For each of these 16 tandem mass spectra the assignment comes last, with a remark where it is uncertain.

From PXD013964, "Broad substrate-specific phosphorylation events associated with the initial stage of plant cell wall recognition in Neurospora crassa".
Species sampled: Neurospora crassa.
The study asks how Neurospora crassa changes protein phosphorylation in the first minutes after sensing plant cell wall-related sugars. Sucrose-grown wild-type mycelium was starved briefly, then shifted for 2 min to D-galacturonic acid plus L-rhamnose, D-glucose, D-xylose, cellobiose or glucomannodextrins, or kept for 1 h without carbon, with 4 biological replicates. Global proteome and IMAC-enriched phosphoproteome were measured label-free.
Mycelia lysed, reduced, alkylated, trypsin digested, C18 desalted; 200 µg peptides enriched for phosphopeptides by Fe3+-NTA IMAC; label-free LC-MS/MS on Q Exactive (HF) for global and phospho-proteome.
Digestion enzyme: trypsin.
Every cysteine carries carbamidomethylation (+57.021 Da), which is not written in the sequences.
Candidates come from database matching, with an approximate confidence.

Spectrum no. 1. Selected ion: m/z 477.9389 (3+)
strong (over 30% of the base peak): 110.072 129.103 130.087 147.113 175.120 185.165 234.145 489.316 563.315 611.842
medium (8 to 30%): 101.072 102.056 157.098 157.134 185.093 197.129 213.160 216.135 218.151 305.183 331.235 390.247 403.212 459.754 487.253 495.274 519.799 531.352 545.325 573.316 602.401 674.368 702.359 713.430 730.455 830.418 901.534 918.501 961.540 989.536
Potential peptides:
  RPFTAEQIVSKR (99%)
Mods: none
Calculated monoisotopic mass: 1430.7994 Da
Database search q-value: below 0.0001
Fragment ions: 489.316 y4; 175.120 y1; 390.247 y3; 702.359 b6; 573.316 b5; 602.401 y5; 830.418 b7; 101.072 imm Q; 102.056 imm E; 545.325 a5; 674.368 a6; 730.455 y6; 713.430 y6-NH3

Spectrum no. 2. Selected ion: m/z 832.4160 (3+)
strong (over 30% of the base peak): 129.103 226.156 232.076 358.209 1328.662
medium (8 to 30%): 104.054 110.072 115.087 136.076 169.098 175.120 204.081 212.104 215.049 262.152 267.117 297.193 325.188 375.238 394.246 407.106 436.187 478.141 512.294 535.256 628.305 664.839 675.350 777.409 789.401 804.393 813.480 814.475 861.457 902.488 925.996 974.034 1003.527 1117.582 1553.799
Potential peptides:
  ACMDAPKPAPKPNNTINYHLSR (99%)
Mods: only the fixed ones
Calculated monoisotopic mass: 2494.2209 Da
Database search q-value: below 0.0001
Fragment ions: 226.156 internal PK; 232.076 b2; 358.209 y3-NH3; 1328.662 y11; 789.401 y6; 212.104 internal PN; 861.457 y15 2+; 664.839 y11 2+; 175.120 y1; 902.488 y7; 974.034 y17 2+; 436.187 b8 2+; 1003.527 y8; 777.409 y13 2+; 407.106 internal CMD; 478.141 b4; 104.054 imm M; 262.152 y2; 204.081 a2; 297.193 internal APK; 1553.799 y13; 394.246 internal APKP; 512.294 y4; 136.076 imm Y; 169.098 internal AP; 110.072 imm H; 675.350 y5; 375.238 y3; 1117.582 y9

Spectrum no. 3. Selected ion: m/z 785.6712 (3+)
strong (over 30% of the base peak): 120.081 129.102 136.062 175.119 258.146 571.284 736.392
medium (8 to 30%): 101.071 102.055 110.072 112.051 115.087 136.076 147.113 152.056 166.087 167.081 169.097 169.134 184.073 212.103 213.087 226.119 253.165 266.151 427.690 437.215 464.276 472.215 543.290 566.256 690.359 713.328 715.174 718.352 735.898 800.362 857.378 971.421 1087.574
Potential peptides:
  SGLAGETYS[Phospho]PVNQNGSFEFDR (70%)
  SGLAGET[Phospho]YSPVNQNGSFEFDR (10%)
  SGLAGETY[Phospho]SPVNQNGSFEFDR (5%)
Fragment ions, assuming the first: 120.081 imm F; 175.119 y1; 258.146 b3; 857.378 y7; 713.328 y5; 136.076 imm Y; 437.215 y3; 971.421 y8; 101.071 imm Q; 102.055 imm E; 566.256 y4; 800.362 y6

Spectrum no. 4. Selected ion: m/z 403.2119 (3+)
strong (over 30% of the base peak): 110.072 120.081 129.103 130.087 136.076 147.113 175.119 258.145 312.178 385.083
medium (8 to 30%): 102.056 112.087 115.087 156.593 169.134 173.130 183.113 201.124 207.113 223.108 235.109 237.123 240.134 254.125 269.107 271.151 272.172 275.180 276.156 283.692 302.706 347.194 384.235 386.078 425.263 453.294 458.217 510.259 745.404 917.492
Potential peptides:
  KSSLS[Phospho]SLIHR (40%)
  KSSLSS[Phospho]LIHR (25%)
  KS[Phospho]SLSSLIHR (15%)
  KSS[Phospho]LSSLIHR (10%)
Fragment ions, assuming the first: 175.119 y1; 110.072 imm H; 312.178 y2; 425.263 y3; 112.087 imm R-NH3; 156.593 y2 2+

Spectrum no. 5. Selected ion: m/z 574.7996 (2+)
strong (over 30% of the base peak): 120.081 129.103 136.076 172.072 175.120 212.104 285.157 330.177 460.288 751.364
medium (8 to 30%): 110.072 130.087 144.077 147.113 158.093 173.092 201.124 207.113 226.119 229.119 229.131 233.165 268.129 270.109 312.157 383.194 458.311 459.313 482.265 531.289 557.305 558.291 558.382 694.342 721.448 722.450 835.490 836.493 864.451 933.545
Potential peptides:
  NGLLGPDFSTK (99%)
Mods: none
Calculated monoisotopic mass: 1147.5873 Da
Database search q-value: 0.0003
Fragment ions: 120.081 imm F; 285.157 b3; 172.072 b2; 129.103 y1-H2O; 751.364 y7; 147.113 y1; 864.451 y8; 130.087 y1-NH3; 482.265 y4; 694.342 y6; 383.194 internal LGPD; 268.129 b3-NH3; 270.109 internal GPD; 144.077 a2

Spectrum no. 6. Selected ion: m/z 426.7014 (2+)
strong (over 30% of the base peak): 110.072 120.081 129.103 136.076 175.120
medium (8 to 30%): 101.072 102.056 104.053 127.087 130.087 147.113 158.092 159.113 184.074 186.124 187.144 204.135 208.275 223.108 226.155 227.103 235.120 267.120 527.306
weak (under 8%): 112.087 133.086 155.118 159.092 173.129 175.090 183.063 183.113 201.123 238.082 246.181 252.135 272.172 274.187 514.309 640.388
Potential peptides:
  KPS[Phospho]TSPR (50%)
  KPSTS[Phospho]PR (25%)
  KPST[Phospho]SPR (15%)
Fragment ions, assuming the first: 175.120 y1; 226.155 b2; 158.092 y1-NH3; 272.172 y2; 112.087 imm R-NH3

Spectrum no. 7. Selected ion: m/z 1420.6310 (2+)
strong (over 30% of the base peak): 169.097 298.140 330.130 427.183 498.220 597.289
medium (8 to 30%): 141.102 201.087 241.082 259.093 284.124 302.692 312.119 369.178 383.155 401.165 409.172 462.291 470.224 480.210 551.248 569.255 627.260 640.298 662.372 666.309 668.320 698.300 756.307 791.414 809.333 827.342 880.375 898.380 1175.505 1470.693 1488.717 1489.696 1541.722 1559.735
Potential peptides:
  EEAAPAEEAVSVAPEAETTS[Phospho]EAETTLK (45%)
  EEAAPAEEAVSVAPEAET[Phospho]TSEAETTLK (30%)
  EEAAPAEEAVSVAPEAETT[Phospho]SEAETTLK (20%)
Fragment ions, assuming the first: 498.220 b5; 427.183 internal PAEE; 298.140 internal PAE; 597.289 internal PAEEAV; 330.130 b3; 169.097 internal AP; 312.119 b3-H2O; 569.255 b6; 480.210 b5-H2O; 259.093 b2; 1488.717 y14-H3PO4; 898.380 b9; 462.291 y4; 201.087 internal EA; 827.342 b8; 369.178 internal EAAP; 383.155 b4-H2O; 401.165 b4; 551.248 b6-H2O; 698.300 b7; 241.082 b2-H2O; 141.102 internal AP-CO; 662.372 y6; 470.224 a5; 1559.735 y15-H3PO4; 791.414 y7; 880.375 b9-H2O; 809.333 b8-H2O

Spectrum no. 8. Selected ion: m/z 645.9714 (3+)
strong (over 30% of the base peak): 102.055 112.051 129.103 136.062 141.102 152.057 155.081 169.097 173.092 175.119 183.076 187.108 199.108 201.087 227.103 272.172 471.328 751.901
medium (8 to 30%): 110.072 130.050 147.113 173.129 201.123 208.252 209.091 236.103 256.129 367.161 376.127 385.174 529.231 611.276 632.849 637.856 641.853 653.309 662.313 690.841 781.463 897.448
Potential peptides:
  EAEPEPASEVASTS[Phospho]PVKK (50%)
  EAEPEPASEVAS[Phospho]TSPVKK (25%)
  EAEPEPASEVAST[Phospho]SPVKK (10%)
Fragment ions, assuming the first: 102.055 a1; 183.076 b2-H2O; 173.092 a2; 129.103 y1-H2O; 201.087 b2; 471.328 y4; 385.174 internal EPAS; 897.448 y8; 256.129 internal PAS; 147.113 y1; 641.853 y13-H3PO4 2+; 690.841 y13 2+

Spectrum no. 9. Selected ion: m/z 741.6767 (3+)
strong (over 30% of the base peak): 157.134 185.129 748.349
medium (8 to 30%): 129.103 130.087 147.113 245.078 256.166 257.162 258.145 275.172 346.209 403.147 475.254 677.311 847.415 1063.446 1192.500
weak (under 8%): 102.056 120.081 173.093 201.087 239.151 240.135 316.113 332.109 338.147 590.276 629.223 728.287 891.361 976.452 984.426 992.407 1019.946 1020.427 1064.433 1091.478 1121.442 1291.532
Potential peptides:
  ALATFDRDNQDEVASDEAQK (99%)
Mods: none
Calculated monoisotopic mass: 2222.0087 Da
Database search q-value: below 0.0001
Fragment ions: 157.134 a2; 185.129 b2; 748.349 y7; 677.311 y6; 129.103 y1-H2O; 258.145 y2-NH3; 346.209 y3; 475.254 y4; 847.415 y8; 257.162 y2-H2O; 147.113 y1; 275.172 y2; 245.078 internal DE; 256.166 b3; 403.147 internal ASDE; 130.087 y1-NH3; 590.276 y5; 102.056 imm E; 173.093 internal AT; 1019.946 y18 2+; 984.426 y17 2+; 976.452 y9; 120.081 imm F; 316.113 internal DEA; 332.109 internal SDE; 1091.478 y10; 201.087 internal EA

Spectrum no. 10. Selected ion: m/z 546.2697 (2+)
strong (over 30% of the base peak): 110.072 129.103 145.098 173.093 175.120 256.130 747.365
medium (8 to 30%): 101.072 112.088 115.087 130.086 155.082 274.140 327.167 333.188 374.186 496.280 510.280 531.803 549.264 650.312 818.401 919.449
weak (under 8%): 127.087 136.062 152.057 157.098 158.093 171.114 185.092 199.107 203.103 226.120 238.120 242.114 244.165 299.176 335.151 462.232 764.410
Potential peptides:
  TATAPTSEGTR (99%)
Mods: none
Calculated monoisotopic mass: 1090.5255 Da
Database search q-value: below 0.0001
Fragment ions: 747.365 y7; 145.098 a2; 173.093 b2; 256.130 b3-H2O; 175.120 y1; 919.449 y9; 374.186 y7 2+; 650.312 y6; 818.401 y8; 549.264 y5; 333.188 y3; 155.082 b2-H2O; 274.140 b3; 112.088 imm R-NH3; 327.167 b4-H2O; 171.114 internal PT-CO; 158.093 y1-NH3; 199.107 internal PT; 462.232 y4

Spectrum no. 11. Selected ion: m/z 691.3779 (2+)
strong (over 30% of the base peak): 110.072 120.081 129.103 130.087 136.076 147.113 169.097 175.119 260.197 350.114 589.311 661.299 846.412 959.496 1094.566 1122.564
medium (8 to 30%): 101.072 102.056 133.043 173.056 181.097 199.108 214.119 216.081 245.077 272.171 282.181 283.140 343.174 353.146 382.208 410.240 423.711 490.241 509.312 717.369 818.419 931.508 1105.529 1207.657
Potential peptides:
  RADFVQELYLK (99%)
Mods: none
Calculated monoisotopic mass: 1380.7402 Da
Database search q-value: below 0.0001
Fragment ions: 136.076 imm Y; 846.412 b7; 129.103 y1-H2O; 147.113 y1; 959.496 b8; 130.087 y1-NH3; 120.081 imm F; 1122.564 b9; 589.311 b5; 1094.566 a9; 260.197 y2; 717.369 b6; 102.056 imm E; 343.174 b3; 818.419 a7; 101.072 imm Q; 490.241 b4; 1105.529 b9-NH3; 423.711 b7 2+

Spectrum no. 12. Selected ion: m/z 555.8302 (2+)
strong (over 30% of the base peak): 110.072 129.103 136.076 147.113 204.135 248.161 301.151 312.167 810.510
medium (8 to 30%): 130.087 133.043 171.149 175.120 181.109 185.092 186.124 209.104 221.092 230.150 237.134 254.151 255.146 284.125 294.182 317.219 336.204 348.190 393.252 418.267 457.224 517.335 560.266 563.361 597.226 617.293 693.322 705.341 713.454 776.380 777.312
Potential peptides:
  KGDPPVVGITK (99%)
Mods: none
Calculated monoisotopic mass: 1109.6445 Da
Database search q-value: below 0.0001
Fragment ions: 129.103 y1-H2O; 810.510 y8; 301.151 b3; 147.113 y1; 248.161 y2; 130.087 y1-NH3; 713.454 y7; 186.124 b2; 418.267 y4; 393.252 internal PPVV; 284.125 b3-NH3; 294.182 internal PPV; 517.335 y5; 230.150 y2-H2O

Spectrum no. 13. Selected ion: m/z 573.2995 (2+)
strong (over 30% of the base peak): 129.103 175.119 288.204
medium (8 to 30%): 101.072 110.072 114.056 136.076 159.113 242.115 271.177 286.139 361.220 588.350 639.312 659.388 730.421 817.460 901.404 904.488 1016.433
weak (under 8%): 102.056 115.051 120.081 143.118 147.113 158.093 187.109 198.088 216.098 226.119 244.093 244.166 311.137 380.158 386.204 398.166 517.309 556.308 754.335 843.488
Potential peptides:
  [Acetyl]-AQSSAAATQLR (99%)
Mods: acetylation on the N-terminus
Calculated monoisotopic mass: 1144.5837 Da
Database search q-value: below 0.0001
Fragment ions: 288.204 y2; 175.119 y1; 659.388 y6; 101.072 imm Q; 730.421 y7; 242.115 b2; 114.056 b1; 271.177 y2-NH3; 904.488 y9; 817.460 y8; 588.350 y5; 158.093 y1-NH3; 311.137 b3-H2O; 198.088 internal QS-H2O; 517.309 y4; 216.098 internal QS; 398.166 b4-H2O

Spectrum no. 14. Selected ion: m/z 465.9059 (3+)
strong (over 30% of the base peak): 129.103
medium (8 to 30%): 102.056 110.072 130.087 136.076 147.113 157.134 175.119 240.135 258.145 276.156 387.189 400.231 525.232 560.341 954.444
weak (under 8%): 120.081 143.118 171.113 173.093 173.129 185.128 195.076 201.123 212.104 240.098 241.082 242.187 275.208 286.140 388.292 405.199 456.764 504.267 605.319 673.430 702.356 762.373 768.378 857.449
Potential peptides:
  IAEKGEYTVEEK (99%)
Mods: none
Calculated monoisotopic mass: 1394.6929 Da
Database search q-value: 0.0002
Fragment ions: 129.103 y1-H2O; 147.113 y1; 258.145 y2-H2O; 130.087 y1-NH3; 387.189 y3-H2O; 136.076 imm Y; 954.444 y8; 276.156 y2; 157.134 a2; 102.056 imm E; 504.267 y4; 605.319 y5; 405.199 y3; 185.128 b2; 768.378 y6

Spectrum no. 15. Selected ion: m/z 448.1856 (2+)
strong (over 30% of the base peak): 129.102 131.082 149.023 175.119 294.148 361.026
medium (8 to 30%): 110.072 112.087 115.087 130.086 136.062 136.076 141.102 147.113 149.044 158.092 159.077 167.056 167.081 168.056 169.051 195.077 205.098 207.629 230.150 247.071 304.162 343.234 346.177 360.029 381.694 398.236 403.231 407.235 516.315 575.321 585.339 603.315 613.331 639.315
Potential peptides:
  SAS[Phospho]YLM[Oxidation]K (95%)
Mods: phosphorylation on S3 and oxidation on M6
Calculated monoisotopic mass: 894.3558 Da
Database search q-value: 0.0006
Fragment ions: 131.082 a2; 129.102 y1-H2O; 294.148 y2; 159.077 b2; 407.235 y3; 230.150 y2-CH4SO; 147.113 y1; 136.076 imm Y; 130.086 y1-NH3; 639.315 y5-H3PO4; 343.234 y3-CH4SO

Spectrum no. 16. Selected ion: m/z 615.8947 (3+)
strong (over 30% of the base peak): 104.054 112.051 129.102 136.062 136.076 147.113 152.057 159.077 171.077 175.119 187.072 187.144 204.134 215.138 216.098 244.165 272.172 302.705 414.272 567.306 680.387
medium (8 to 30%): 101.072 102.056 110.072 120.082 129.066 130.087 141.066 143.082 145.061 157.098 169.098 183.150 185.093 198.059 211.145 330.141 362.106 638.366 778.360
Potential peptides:
  NTDMDVDS[Phospho]DDDEPLGK (90%)
Mods: phosphorylation on S8
Calculated monoisotopic mass: 1844.6659 Da
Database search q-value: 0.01
Fragment ions: 129.102 y1-H2O; 414.272 y4; 204.134 y2; 147.113 y1; 216.098 b2; 104.054 imm M; 130.087 y1-NH3; 102.056 imm E